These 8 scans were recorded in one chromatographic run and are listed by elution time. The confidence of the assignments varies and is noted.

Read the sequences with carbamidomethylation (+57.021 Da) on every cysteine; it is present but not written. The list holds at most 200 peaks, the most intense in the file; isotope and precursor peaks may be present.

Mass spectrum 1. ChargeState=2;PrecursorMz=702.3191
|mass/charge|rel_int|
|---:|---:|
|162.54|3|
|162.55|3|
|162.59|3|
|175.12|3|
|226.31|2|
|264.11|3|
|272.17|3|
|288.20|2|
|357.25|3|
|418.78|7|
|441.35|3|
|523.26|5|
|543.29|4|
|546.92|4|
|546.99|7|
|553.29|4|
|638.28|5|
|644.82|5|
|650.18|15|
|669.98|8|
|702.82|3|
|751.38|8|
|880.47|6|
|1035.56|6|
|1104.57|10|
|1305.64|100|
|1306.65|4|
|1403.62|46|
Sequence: S(+79.97)NSGVKLDNYAR
Certainty: 0.70
Also possible: SNS(+79.97)GVKLDNYAR (prob. 0.20)
The doubt is over which residue is modified.
Precursor neutral mass: 1402.624 Da
Fragment annotation, taking the likeliest candidate: 175.12 is y(1), 523.26 is y(4), 553.29 is y(10)-NH3^2+, 638.28 is y(5), 751.38 is y(6), 1035.56 is y(9), 1104.57 is y(10)-H2O, 1403.62 is p

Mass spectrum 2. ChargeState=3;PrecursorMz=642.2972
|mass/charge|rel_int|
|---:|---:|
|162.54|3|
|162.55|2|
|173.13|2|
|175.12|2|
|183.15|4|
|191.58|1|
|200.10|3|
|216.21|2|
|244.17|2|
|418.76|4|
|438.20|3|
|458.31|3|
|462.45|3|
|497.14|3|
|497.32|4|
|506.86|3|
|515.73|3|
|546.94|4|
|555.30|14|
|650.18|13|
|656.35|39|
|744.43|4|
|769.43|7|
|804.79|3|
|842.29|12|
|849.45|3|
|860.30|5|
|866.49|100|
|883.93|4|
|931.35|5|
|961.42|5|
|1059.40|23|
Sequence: KS(+79.97)SMCSVAQPLTTAAHR
Certainty: 0.50
Also possible: KSS(+79.97)MCSVAQPLTTAAHR (prob. 0.30); KSSMCS(+79.97)VAQPLTTAAHR (prob. 0.10)
The doubt is over which residue is modified.
Precursor neutral mass: 1923.870 Da
Fragment annotation, taking the likeliest candidate: 175.12 is y(1), 200.10 is int AQ, 555.30 is y(5), 656.35 is y(6), 769.43 is y(7), 842.29 is b(7)-H2O, 849.45 is y(8)-NH3, 860.30 is b(7), 866.49 is y(8), 931.35 is b(8), 961.42 is b(9)-H3PO4, 1059.40 is b(9)

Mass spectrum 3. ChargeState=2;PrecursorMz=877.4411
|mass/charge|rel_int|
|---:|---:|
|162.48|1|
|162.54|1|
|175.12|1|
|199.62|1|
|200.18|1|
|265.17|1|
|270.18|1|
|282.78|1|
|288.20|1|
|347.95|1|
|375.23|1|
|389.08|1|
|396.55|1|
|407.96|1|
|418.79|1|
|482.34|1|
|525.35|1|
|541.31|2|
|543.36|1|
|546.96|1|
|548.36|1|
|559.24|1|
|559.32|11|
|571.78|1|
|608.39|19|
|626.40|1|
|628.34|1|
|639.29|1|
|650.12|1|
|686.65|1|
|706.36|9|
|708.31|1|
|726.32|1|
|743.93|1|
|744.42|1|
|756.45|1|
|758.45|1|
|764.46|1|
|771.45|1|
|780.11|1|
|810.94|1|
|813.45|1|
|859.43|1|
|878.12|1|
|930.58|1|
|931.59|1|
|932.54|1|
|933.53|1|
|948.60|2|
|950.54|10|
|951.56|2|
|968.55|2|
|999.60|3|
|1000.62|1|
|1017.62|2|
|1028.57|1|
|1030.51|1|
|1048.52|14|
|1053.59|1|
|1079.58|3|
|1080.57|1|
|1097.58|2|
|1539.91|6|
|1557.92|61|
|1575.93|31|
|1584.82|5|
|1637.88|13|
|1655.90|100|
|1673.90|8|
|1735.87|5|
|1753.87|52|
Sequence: VAVVRT(+79.97)PPKS(+79.97)PSSLR
Certainty: 0.80
Also possible: another sequence or form (prob. 0.20)
Precursor neutral mass: 1752.868 Da
Fragment annotation: 175.12 is y(1), 270.18 is b(3), 288.20 is y(2), 375.23 is y(3), 525.35 is b(5), 541.31 is y(5)-H2O, 559.32 is y(5), 608.39 is b(6)-H3PO4, 628.34 is y(6)-H3PO4, 706.36 is b(6), 708.31 is y(6)-H2O, 726.32 is y(6), 930.58 is b(9)-H3PO4, 931.59 is b(9)-H3PO4 13C, 950.54 is y(9)-H3PO4, 1028.57 is b(9), 1030.51 is y(9)-H2O, 1048.52 is y(9), 1097.58 is b(10)-H3PO4, 1753.87 is p

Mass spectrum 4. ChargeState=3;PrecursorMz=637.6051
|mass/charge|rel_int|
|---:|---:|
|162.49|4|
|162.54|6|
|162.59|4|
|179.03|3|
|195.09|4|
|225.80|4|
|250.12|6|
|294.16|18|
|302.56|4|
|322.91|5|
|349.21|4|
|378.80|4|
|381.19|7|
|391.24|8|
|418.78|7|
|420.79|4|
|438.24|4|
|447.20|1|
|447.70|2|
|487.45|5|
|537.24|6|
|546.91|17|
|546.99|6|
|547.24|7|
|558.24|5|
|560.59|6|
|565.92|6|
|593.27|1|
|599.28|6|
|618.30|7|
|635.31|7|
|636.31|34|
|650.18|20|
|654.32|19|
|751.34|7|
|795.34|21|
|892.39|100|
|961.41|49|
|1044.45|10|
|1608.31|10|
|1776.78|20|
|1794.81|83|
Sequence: VGHSVSSPTS(+79.97)PCEDMIK
Certainty: 0.90
Mass error: -0.9 ppm
Precursor neutral mass: 1909.793 Da
Order not fixed by the main ion series: V1-H3, V5-S7, P8-S10, E13-D14, M15-K17
Fragment annotation: 195.09 is int GH, 294.16 is b(3), 381.19 is b(4), 391.24 is y(3), 635.31 is y(5), 654.32 is b(7), 795.34 is y(6), 892.39 is y(7), 961.41 is y(8)-H3PO4

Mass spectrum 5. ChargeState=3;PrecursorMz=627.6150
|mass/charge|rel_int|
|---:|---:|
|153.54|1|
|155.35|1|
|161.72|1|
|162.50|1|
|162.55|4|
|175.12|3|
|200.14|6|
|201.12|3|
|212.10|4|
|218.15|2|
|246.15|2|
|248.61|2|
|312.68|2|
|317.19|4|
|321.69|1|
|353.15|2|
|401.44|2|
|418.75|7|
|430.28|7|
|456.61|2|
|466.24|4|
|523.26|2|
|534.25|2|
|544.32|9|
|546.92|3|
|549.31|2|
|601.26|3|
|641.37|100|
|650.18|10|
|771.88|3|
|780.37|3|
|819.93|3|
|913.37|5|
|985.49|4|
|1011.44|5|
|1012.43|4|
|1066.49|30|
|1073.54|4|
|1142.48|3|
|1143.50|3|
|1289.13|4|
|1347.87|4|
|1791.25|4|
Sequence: SAGHLGTSSS(+79.97)GSMPNLAAR
Certainty: 0.30
Also possible: SAGHLGTSSSGS(+79.97)MPNLAAR (prob. 0.25); SAGHLGTS(+79.97)SSGSMPNLAAR (prob. 0.15); SAGHLGTSS(+79.97)SGSMPNLAAR (prob. 0.15)
The doubt is over which residue is modified.
Precursor neutral mass: 1879.823 Da
Fragment annotation, taking the likeliest candidate: 175.12 is y(1), 212.10 is int PN, 246.15 is y(2), 312.68 is y(6)-NH3^2+, 317.19 is y(3), 353.15 is b(4), 430.28 is y(4), 466.24 is b(5), 523.26 is b(6), 544.32 is y(5), 641.37 is y(6), 780.37 is b(9)-H2O, 985.49 is y(10)-H3PO4, 1011.44 is b(12)-H3PO4, 1142.48 is b(13)-H3PO4

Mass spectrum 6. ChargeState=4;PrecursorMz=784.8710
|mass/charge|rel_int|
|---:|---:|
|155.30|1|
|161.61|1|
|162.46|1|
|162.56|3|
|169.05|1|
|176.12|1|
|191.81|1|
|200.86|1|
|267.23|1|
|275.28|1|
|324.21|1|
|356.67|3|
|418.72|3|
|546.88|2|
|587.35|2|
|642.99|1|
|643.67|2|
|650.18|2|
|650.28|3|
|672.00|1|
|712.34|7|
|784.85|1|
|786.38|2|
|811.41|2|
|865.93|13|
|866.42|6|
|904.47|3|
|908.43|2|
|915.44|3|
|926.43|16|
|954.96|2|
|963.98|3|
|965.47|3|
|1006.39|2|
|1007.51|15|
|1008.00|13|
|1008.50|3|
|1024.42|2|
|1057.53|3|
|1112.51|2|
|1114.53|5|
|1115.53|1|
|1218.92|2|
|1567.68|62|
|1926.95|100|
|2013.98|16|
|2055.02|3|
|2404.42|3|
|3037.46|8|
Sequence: ERATANS(+79.97)VDVSPVTTHRTDDSTEGILER
Certainty: 0.55
Also possible: ERAT(+79.97)ANSVDVSPVTTHRTDDSTEGILER (prob. 0.35)
The doubt is over which residue is modified.
Precursor neutral mass: 3135.455 Da
Fragment annotation, taking the likeliest candidate: 356.67 is b(7)-H3PO4^2+, 587.35 is y(5), 642.99 is y(17)^3+, 672.00 is y(18)^3+, 712.34 is b(7)-H3PO4, 811.41 is b(8)-H3PO4, 865.93 is y(15)^2+, 904.47 is y(8), 915.44 is y(16)^2+, 926.43 is b(9)-H3PO4, 954.96 is y(17)-H2O^2+, 963.98 is y(17)^2+, 1006.39 is b(9)-H2O, 1007.51 is y(18)^2+, 1024.42 is b(9), 1112.51 is b(11)-H3PO4, 1114.53 is y(20)^2+, 1926.95 is y(17), 2013.98 is y(18)

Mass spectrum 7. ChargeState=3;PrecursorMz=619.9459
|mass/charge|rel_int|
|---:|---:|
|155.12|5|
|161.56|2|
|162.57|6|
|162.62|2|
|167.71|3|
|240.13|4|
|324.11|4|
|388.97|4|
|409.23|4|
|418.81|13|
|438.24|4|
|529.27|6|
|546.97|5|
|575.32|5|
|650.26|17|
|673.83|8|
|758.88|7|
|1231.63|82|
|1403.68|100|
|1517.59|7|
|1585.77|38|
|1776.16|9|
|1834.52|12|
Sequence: S(+79.97)SSLGDIREEEAELSR
Certainty: 0.45
Also possible: SS(+79.97)SLGDIREEEAELSR (prob. 0.30); SSS(+79.97)LGDIREEEAELSR (prob. 0.15)
The doubt is over which residue is modified.
Precursor neutral mass: 1856.816 Da
Fragment annotation, taking the likeliest candidate: 575.32 is y(5), 673.83 is y(11)^2+, 758.88 is y(13)^2+, 1231.63 is y(10), 1403.68 is y(12), 1585.77 is y(14)-H2O

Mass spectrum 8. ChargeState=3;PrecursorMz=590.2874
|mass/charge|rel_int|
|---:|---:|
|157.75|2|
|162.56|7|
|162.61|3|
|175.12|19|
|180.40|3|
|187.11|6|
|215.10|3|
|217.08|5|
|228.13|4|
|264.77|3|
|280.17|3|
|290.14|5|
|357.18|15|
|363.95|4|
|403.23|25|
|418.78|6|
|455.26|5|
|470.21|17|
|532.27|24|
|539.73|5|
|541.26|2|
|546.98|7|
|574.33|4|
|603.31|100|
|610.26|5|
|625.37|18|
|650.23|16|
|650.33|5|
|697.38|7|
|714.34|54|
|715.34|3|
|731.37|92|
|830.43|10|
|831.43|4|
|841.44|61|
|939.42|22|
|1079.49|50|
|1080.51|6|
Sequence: SGS(+79.97)KLGLTDVQAELDR
Certainty: 0.50
Also possible: S(+79.97)GSKLGLTDVQAELDR (prob. 0.45)
The doubt is over which residue is modified.
Precursor neutral mass: 1767.840 Da
Fragment annotation, taking the likeliest candidate: 175.12 is y(1), 187.11 is int DV-CO, 215.10 is int DV, 217.08 is int TD, 228.13 is b(5)-H3PO4^2+, 290.14 is y(2), 357.18 is y(6)-H2O^2+, 403.23 is y(3), 455.26 is b(5)-H3PO4, 470.21 is b(9)^2+, 532.27 is y(4), 603.31 is y(5), 610.26 is b(6), 625.37 is b(7)-H3PO4, 714.34 is y(6)-NH3, 715.34 is y(6)-NH3 13C, 731.37 is y(6), 830.43 is y(7), 831.43 is y(7) 13C, 841.44 is b(9)-H3PO4, 939.42 is b(9)

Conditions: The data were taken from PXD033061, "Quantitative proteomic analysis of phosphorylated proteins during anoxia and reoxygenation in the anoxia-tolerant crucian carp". Source organism: Carassius carassius. Sample details: material: brain; extract: phosphopeptides (TiO2 enrichment). Proteolytic enzyme: trypsin. Recorded on Q Exactive.